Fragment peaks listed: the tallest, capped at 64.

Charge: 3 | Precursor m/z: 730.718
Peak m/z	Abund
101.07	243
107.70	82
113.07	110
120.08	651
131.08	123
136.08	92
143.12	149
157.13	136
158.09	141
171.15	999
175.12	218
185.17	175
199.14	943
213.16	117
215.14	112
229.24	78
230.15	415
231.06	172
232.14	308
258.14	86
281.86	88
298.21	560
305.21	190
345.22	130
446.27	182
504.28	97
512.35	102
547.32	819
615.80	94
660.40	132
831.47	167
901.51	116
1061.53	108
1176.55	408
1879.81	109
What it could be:
#1 VVVITGFQGIDDDGNITTLGR: 99%
Formula: C95H156N26O33
Explained intensity: 79%
Protein: Aspartokinase (lysC, Q0KCA5)
Precursor neutral mass: 2189.132 Da
Order taken from the database: I4-T5, G6-G9, G14-N15
Peak assignments:
101.07  immonium Q
120.08  immonium F
158.09  y1-NH3+
171.15  a2+
175.12  y1+
185.17  int(VI-CO)
199.14  b2+
213.16  int(VI)
215.14  int(IT)
231.06  int(DD)
232.14  y2+
298.21  b3+
345.22  y3+
446.27  y4+
512.35  b5+
547.32  y5+
660.40  y6+
831.47  y8+
901.51  b9+
1061.53  y10+
1176.55  y11+

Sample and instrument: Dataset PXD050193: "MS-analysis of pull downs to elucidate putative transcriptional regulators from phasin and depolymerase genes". The sample was sourced from Cupriavidus necator H16. Recorded for this sample: strain: Re2058/pCB113 (derived from H16); material: promoter pull-down eluate from crude protein extract; medium: mineral salts medium with canola oil and urea; treatment: promoter DNA pull-down. Proteins were proteolysed with trypsin. Data were collected on Q Exactive HF. Fragments with a clear isotope pattern were recalculated as singly charged ions.